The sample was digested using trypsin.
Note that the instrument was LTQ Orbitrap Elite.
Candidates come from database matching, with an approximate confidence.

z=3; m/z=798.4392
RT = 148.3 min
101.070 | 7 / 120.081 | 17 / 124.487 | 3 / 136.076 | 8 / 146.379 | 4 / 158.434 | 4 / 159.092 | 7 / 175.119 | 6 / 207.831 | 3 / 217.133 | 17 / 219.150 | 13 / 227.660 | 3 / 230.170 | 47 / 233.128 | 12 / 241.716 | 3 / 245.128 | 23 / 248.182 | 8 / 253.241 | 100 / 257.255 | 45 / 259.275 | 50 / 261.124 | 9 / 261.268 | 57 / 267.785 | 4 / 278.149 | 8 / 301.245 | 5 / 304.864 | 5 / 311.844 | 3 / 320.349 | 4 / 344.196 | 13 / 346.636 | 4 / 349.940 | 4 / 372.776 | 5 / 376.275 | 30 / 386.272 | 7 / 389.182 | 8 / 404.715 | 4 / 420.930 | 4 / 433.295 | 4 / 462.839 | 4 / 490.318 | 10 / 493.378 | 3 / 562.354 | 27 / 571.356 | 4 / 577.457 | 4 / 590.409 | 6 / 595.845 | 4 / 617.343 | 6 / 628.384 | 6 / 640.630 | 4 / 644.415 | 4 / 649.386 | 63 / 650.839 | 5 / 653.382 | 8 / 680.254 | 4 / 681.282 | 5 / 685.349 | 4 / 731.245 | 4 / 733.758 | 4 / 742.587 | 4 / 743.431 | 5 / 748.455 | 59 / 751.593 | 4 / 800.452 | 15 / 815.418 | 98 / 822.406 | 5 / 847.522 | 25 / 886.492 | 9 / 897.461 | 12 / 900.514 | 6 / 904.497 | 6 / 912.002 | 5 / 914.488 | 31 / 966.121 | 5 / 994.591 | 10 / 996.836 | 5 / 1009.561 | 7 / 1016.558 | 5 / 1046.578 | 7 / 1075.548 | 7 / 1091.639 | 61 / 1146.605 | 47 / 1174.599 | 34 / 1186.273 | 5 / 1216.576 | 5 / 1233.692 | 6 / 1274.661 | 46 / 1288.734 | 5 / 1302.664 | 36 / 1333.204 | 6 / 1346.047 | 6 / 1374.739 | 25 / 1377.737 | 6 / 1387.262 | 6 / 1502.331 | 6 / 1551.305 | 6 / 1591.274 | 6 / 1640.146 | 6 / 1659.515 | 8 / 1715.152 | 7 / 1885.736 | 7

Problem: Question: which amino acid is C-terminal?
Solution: K (lysine).

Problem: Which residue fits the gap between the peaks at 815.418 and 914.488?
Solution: A residue mass of 99.068, that of valine (V), matches the observed gap of 99.070.

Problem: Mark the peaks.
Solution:
101.070	immonium Q
120.081	immonium F
136.076	immonium Y
159.092	immonium W
230.170	tag ion
344.196	int. PFV
376.275	y1
386.272	b1
389.182	int. PYQ
562.354	y2
571.356	b3
649.386	y3
748.455	y4
815.418	b5
847.522	y5
886.492	a6
897.461	b6-NH3
914.488	b6
994.591	y6
1091.639	y7
1146.605	a8
1174.599	b8
1274.661	a9
1302.664	b9

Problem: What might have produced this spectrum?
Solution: [TMT6plex]-RGQEDVPYQPFVVSWK[TMT6plex]
Probability: 0.99

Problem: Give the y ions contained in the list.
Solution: y1, y2, y3, y4, y5, y6 and y7.

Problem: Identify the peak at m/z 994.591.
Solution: The signal at m/z 994.591 corresponds to y6, namely the last 6 residues (FVVSWK), charge 1+.